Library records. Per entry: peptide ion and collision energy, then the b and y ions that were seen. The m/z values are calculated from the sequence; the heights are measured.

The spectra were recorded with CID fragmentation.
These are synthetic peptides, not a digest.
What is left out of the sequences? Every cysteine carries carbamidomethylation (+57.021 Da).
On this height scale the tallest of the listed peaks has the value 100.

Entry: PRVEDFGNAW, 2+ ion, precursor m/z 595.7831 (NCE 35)
205.097: 42% y1
254.161: 6% b2
276.134: 18% y2
353.230: 3% b3
372.687: 3% b6^2
390.177: 9% y3
447.199: 5% y4
458.220: 34% b8^2
482.272: 21% b4
493.738: 97% b9^2
547.257: 2% y9^2
709.294: 3% y6
744.367: 18% b6
801.389: 9% b7
915.432: 32% b8
937.405: 2% y8
986.469: 100% b9

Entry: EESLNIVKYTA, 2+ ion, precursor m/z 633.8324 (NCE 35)
191.103: 3% y2
259.092: 3% b2
346.124: 2% b3
354.166: 11% y3
459.209: 2% b4
482.261: 52% y4
504.790: 2% y9^2
538.785: 11% b9^2
573.251: 5% b5
581.329: 67% y5
589.309: 100% b10^2
686.336: 17% b6
694.413: 18% y6
785.404: 25% b7
808.456: 23% y7
913.499: 13% b8
921.540: 3% y8
1008.572: 10% y9
1076.562: 20% b9

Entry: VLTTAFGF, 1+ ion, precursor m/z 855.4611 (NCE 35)
314.207: 3% b3
370.176: 8% y3
415.255: 2% b4
441.213: 10% y4
486.292: 46% b5
542.261: 23% y5
633.361: 100% b6
643.309: 31% y6
690.382: 92% b7
756.393: 23% y7

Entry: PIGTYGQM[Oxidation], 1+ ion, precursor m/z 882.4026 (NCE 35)
268.166: 5% b3
294.112: 5% y2
351.133: 26% y3
369.213: 8% b4
514.197: 100% y4
532.277: 41% b5
589.298: 13% b6
615.244: 16% y5
672.266: 77% y6
717.357: 90% b7
785.350: 13% y7

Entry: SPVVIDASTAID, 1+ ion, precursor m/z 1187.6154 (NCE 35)
496.313: 4% b5
506.246: 1% y5
577.283: 2% y6
611.340: 6% b6
682.377: 10% b7
769.409: 7% b8
805.394: 1% y8
870.457: 8% b9
904.462: 2% y9
941.494: 64% b10
1054.578: 100% b11

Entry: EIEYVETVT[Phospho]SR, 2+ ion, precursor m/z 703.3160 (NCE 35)
243.134: 7% b2
262.151: 16% y2
322.144: 2% y5^2
372.177: 19% b3
386.665: 4% y6^2
436.200: 2% y7^2
443.165: 68% y3
517.731: 83% y8^2
535.240: 22% b4
542.233: 28% y4
582.253: 23% y9^2
634.308: 50% b5
638.795: 12% y10^2
643.281: 97% y5
763.351: 24% b6
772.324: 100% y6
864.399: 11% b7
871.392: 87% y7
963.467: 20% b8
1034.455: 51% y8
1144.481: 3% b9
1163.498: 23% y9
1231.513: 2% b10
1276.582: 2% y10

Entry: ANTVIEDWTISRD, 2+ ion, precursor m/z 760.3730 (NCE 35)
287.135: 2% b3
290.146: 5% y2
377.178: 16% y3
386.203: 4% b4
446.712: 2% y7^2
490.262: 11% y4
499.287: 7% b5
511.233: 2% y8^2
567.775: 3% y9^2
591.310: 18% y5
617.309: 3% y10^2
628.330: 17% b6
667.833: 54% y11^2
693.854: 100% b12^2
724.854: 12% y12^2
743.357: 33% b7
777.389: 9% y6
892.416: 17% y7
929.436: 7% b8
1021.458: 36% y8
1030.484: 6% b9
1134.543: 33% y9
1143.568: 12% b10
1230.600: 4% b11
1233.611: 5% y10
1334.659: 5% y11

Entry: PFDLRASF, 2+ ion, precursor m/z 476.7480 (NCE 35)
166.086: 13% y1
240.632: 1% y4^2
245.128: 20% b2
253.118: 3% y2
315.174: 4% b5^2
324.155: 2% y3
350.692: 3% b6^2
360.155: 19% b3
394.208: 28% b7^2
428.222: 3% y7^2
593.341: 24% y5
629.341: 5% b5
700.378: 4% b6
708.367: 100% y6
787.410: 14% b7
855.436: 32% y7

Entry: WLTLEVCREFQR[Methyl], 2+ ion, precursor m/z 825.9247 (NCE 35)
300.171: 23% b2
317.193: 15% y2
401.218: 26% b3
455.222: 8% y6^2
464.262: 60% y3
504.756: 86% y7^2
514.302: 9% b4
529.776: 22% b8^2
569.277: 12% y8^2
593.304: 28% y4
594.298: 5% b9^2
625.819: 40% y9^2
643.345: 17% b5
667.832: 22% b10^2
676.343: 35% y10^2
731.861: 31% b11^2
732.885: 39% y11^2
742.413: 9% b6
749.405: 23% y5
902.444: 5% b7
909.436: 7% y6
1008.504: 14% y7
1058.545: 22% b8
1137.547: 5% y8
1187.588: 78% b9
1250.631: 17% y9
1334.656: 92% b10
1351.679: 1% y10
1462.715: 100% b11

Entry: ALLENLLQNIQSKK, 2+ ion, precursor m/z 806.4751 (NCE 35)
275.208: 3% y2
298.213: 6% b3
362.240: 18% y3
427.255: 4% b4
479.788: 3% y8^2
490.298: 19% y4
536.330: 3% y9^2
541.298: 9% b5
593.351: 30% y10^2
603.382: 16% y5
654.382: 28% b6
657.872: 34% y11^2
714.414: 84% y12^2
717.425: 58% y6
733.422: 3% b13^2
767.466: 13% b7
770.956: 10% y13^2
845.484: 64% y7
895.525: 9% b8
958.568: 100% y8
1009.568: 9% b9
1071.652: 31% y9
1122.652: 27% b10
1185.695: 45% y10
1250.710: 10% b11
1314.738: 21% y11
1337.742: 3% b12
1427.822: 5% y12
1465.837: 4% b13

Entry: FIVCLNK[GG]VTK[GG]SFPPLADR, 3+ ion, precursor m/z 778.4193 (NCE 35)
261.160: 7% b2
334.690: 11% y6^2
360.228: 4% b3
361.183: 2% y3
408.224: 1% y7^2
474.267: 2% y4
520.259: 2% b4
571.320: 8% y5
572.809: 7% y9^2
595.324: 1% b9^2
623.333: 11% y10^2
633.343: 5% b5
668.373: 100% y6
672.867: 7% y11^2
716.392: 9% b10^2
747.386: 5% b6
759.909: 75% b11^2
793.936: 5% y12^2
815.441: 17% y7
833.443: 30% b12^2
850.958: 8% y13^2
881.969: 2% b13^2
902.473: 16% y8
907.500: 6% y14^2
930.495: 3% b14^2
987.037: 18% b15^2
989.524: 6% b7
1022.556: 2% b16^2
1037.049: 23% y16^2
1080.070: 2% b17^2
1088.592: 11% b8
1093.591: 1% y17^2
1144.611: 2% y9
1189.640: 4% b9
1245.659: 2% y10
1665.878: 2% b12

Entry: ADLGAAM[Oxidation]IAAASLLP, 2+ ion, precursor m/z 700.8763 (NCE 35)
229.155: 4% y2
428.214: 7% b5
429.271: 7% y4
500.308: 4% y5
571.345: 7% y6
642.382: 14% y7
646.286: 11% b7
759.371: 11% b8
830.408: 11% b9
901.445: 7% b10
902.502: 7% y9
972.482: 21% b11
973.539: 11% y10
1059.514: 11% b12
1172.598: 46% b13
1285.682: 100% b14

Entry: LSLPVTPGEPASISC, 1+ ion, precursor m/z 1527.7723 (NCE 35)
634.286: 29% y6
763.329: 4% y7
765.451: 4% b8
820.351: 2% y8
894.493: 12% b9
917.403: 100% y9
1018.451: 75% y10
1062.583: 9% b11
1149.615: 7% b12
1214.572: 93% y12
1262.699: 24% b13
1327.656: 24% y13
1349.731: 15% b14
1414.688: 2% y14